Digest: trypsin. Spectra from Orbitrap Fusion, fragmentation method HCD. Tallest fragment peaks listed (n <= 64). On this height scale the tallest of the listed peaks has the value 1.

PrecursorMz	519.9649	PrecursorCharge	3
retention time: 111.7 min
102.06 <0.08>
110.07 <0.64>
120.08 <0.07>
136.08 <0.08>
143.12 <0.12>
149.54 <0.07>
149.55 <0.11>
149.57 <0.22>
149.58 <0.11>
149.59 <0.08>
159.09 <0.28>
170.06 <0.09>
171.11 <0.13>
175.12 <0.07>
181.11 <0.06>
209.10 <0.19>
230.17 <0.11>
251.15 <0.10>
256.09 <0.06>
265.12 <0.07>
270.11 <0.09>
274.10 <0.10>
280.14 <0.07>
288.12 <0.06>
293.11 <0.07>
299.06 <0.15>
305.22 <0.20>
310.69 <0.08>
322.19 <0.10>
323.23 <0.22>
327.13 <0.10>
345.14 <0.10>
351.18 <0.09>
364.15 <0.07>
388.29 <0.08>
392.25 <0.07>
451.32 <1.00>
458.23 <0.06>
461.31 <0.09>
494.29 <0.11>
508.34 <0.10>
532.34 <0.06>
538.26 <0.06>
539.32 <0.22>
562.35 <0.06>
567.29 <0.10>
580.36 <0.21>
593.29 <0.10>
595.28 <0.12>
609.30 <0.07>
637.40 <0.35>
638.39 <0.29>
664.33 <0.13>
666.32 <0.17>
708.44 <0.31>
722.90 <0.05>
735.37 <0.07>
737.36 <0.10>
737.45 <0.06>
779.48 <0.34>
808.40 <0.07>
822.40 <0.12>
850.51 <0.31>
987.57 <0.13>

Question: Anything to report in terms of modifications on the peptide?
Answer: Yes, list a TMTpro tag on K12.

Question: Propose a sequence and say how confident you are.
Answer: LGDTALHAAAWK[+304.2071] (99%)

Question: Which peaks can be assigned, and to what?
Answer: 451.32 y1+ +K[+304.2071], 637.40 y2+ +W, 708.44 y3+ +A, 779.48 y4+ +A, 850.51 y5+ +A, 987.57 y6+ +H, 494.29 y6++, 722.90 y11++, 171.11 b2+ +LG, 458.23 b5+ +DTA, 310.69 y2-NH3++, 143.12 a2+, 181.11 internal HA-CO, 209.10 internal HA, 251.15 internal LH, 256.09 internal GDT-H2O, 270.11 internal DTA-H2O, 274.10 internal GDT, 280.14 internal HAA, 288.12 internal DTA, 322.19 internal ALH, 345.14 internal GDTA, 351.18 internal HAAA, 110.07 imm(H), 159.09 imm(W), 305.22 whole tag

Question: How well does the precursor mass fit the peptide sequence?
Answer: The error is +6.0 ppm relative to the theoretical m/z of 519.9618.